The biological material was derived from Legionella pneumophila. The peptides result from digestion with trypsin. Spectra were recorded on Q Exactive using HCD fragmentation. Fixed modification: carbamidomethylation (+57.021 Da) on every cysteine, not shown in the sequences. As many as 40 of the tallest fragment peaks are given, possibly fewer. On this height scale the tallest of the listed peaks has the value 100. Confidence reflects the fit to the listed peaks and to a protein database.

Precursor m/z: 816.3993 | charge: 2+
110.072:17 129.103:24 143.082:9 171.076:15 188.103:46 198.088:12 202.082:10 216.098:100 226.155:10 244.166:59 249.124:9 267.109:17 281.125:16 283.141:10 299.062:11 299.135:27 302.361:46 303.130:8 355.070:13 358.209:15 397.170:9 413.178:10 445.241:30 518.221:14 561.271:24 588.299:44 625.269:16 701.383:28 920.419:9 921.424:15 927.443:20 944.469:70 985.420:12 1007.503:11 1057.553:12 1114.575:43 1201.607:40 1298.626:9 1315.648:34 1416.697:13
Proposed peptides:
  NTTNSGIQDIE(me)SNPK (prob. 90%)
PTMs: methylation on E11
Chemical formula: C66H110N20O28
Theoretical neutral mass: 1630.7798 Da
Bonds covered: 11 of 14
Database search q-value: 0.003
Marked peaks: 244.17 (y2); 358.21 (y3); 445.24 (y4); 588.30 (y5); 701.38 (y6); 944.47 (y8); 1057.55 (y9); 1114.58 (y10); 1201.61 (y11); 1315.65 (y12); 1416.70 (y13); 216.10 (b2); 518.22 (b5); 129.10 (y1-H2O); 226.16 (y2-H2O); 927.44 (y8-NH3); 1298.63 (y12-NH3); 198.09 (b2-H2O); 299.14 (b3-H2O); 413.18 (b4-H2O); 188.10 (a2); 202.08 (internal NS); 303.13 (internal TNS)